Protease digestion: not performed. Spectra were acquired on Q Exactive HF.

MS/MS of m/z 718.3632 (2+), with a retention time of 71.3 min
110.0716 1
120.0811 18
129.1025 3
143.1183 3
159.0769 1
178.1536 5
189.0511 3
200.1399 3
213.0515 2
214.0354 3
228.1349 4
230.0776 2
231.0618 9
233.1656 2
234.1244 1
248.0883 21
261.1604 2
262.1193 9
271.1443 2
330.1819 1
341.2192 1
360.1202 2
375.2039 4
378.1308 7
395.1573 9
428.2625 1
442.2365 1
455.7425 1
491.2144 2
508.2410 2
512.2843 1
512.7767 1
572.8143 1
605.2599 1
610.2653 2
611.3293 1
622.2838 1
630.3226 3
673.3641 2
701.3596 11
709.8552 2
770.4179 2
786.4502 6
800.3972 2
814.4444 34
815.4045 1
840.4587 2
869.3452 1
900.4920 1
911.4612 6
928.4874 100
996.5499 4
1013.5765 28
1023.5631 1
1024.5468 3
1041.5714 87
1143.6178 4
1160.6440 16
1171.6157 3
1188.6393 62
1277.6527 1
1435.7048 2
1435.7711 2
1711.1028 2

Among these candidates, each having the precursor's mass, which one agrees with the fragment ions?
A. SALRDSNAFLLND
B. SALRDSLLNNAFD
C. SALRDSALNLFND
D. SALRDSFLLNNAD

The answer is C.

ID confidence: 99%
Peak annotations: y2 248.0883, y3 395.1573, y4 508.2410, y5 622.2838, y11 1277.6527, b2 159.0769, b4 428.2625, b6 630.3226, b7 701.3596, b8 814.4444, b9 928.4874, b10 1041.5714, b11 1188.6393, y2-H2O 230.0776, y2-NH3 231.0618, y3-NH3 378.1308, y4-NH3 491.2144, y5-NH3 605.2599, b9-NH3 911.4612, b9-H2O++ 455.7425, b10-H2O 1023.5631, b10-NH3 1024.5468, b10-H2O++ 512.2843, b10-NH3++ 512.7767, b11-NH3 1171.6157, a7 673.3641, a8 786.4502, a9 900.4920, a10 1013.5765, a11 1160.6440, precursor-NH3++ 709.8552, int LN-CO 200.1399, int LN 228.1349, int LF-CO 233.1656, int FN-CO 234.1244, int LF 261.1604, int FN 262.1193, int LNL 341.2192, int NLF 375.2039, imm F 120.0811